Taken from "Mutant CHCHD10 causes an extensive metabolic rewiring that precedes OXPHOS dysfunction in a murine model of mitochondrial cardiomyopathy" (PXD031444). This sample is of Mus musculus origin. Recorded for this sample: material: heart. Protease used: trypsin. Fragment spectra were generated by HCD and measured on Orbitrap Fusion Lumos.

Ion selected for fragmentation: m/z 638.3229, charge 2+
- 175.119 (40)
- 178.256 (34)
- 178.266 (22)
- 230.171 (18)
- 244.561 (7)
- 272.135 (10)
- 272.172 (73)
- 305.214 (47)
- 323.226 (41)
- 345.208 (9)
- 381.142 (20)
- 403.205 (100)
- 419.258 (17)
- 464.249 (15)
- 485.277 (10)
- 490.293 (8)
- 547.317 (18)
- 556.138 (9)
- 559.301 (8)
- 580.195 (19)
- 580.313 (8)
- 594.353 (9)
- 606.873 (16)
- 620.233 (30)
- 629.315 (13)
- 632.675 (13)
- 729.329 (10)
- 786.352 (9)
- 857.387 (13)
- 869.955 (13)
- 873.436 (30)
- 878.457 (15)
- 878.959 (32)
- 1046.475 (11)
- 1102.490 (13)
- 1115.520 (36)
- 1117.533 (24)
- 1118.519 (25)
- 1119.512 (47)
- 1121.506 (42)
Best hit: [TMTpro]-NAGPGGDGGNR
Estimated probability: 99%
Other contenders: -
Modifications: a TMTpro tag on the N-terminus; Molecular formula: C44[13C]7H83N17[15N]2O19; Explained intensity: 34%; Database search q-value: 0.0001; From protein: Mitochondrial inner membrane m-AAA protease component AFG3L1 (Afg3l1, Q920A7); Neutral mass: 1274.631 Da; Order not shown by the fragments: P4-D7, G8-N10
Fragment matches:
175.12 y1
272.14 y2-17
305.21 whole tag
403.21 y4
419.26 b1
490.29 b2
547.32 b3
629.32 precursor-18(2+)
729.33 y8
786.35 y9
857.39 y10
873.44 b7